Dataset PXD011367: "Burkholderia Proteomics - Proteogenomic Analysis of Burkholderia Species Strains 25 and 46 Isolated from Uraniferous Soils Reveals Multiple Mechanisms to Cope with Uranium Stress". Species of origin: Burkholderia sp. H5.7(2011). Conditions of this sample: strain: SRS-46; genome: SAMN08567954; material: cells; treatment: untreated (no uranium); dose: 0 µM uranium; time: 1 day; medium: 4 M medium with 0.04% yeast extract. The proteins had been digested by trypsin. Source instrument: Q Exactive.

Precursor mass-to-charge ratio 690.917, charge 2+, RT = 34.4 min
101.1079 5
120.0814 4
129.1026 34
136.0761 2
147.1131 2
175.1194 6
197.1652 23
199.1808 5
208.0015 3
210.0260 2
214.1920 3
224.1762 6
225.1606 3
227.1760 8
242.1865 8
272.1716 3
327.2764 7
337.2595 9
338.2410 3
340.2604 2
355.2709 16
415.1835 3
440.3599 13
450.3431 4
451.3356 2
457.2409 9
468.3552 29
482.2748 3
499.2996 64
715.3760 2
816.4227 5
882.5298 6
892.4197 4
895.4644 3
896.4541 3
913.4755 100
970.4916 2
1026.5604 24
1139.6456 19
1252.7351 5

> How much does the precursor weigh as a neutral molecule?
In daltons, 1379.819, from (m/z − 1.00728) × 2.

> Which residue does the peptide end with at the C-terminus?
Arginine, R.

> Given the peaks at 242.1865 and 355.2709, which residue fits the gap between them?
The gap equals 113.0844 and corresponds to leucine or isoleucine (L/I), which has a residue mass of 113.0841.

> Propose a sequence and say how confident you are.
1. KLILPTTDPNLR (very strong)

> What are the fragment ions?
- a_1, 101.1079
- y_1, 175.1194
- int(LI-CO), 199.1808
- a_2, 214.1920
- b_2-H2O, 224.1762
- b_2-NH3, 225.1606
- int(LI), 227.1760
- b_2, 242.1865
- a_3, 327.2764
- b_3-H2O, 337.2595
- b_3-NH3, 338.2410
- int(LIL), 340.2604
- b_3, 355.2709
- int(PTTD), 415.1835
- a_4, 440.3599
- b_4-H2O, 450.3431
- y_8(2+), 457.2409
- b_4, 468.3552
- y_4-NH3, 482.2748
- y_4, 499.2996
- y_6, 715.3760
- y_7, 816.4227
- b_8, 882.5298
- y_8-H2O, 895.4644
- y_8-NH3, 896.4541
- y_8, 913.4755
- y_9, 1026.5604
- y_10, 1139.6456
- y_11, 1252.7351